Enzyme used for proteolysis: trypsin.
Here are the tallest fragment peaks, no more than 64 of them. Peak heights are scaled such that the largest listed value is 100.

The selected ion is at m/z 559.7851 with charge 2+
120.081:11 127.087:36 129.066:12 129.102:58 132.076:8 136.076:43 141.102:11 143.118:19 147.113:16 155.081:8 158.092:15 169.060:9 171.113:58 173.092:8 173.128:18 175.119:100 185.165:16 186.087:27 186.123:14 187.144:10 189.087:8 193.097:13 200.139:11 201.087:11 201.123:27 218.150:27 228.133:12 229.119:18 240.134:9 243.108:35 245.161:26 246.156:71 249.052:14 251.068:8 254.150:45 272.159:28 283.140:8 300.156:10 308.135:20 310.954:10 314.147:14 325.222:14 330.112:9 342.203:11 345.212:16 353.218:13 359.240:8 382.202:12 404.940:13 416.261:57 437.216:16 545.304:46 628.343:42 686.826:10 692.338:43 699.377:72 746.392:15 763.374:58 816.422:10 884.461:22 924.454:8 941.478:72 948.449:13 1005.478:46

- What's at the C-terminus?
  Arginine, R.

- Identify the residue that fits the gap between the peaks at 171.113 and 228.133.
  The spacing of 57.020 matches glycine (G), whose residue mass is 57.021.

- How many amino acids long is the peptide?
  Residue count: 11.

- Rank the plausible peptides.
  IGGQAM(+15.99)EGIAR
Confidence in the match: confident

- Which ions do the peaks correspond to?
  y1 175.119
y10-CH4SO 941.478
y7-CH4SO 699.377
y2 246.156
b2 171.113
y7 763.374
y4 416.261
y5 545.304
y10 1005.478
y6 692.338
y6-CH4SO 628.343
internal-GGQ 243.108
y9-CH4SO 884.461
a2 143.118
y8-H2O++ 437.216
y1-NH3 158.092
internal-GGQA 314.147
y9 948.449
b3 228.133
a3 200.139
internal-EGI 300.156
y3 359.240

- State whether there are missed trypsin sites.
  The peptide contains none.

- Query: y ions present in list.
  y1, y2, y3, y4, y5, y6, y7, y9 and y10.

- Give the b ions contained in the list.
  b2 and b3.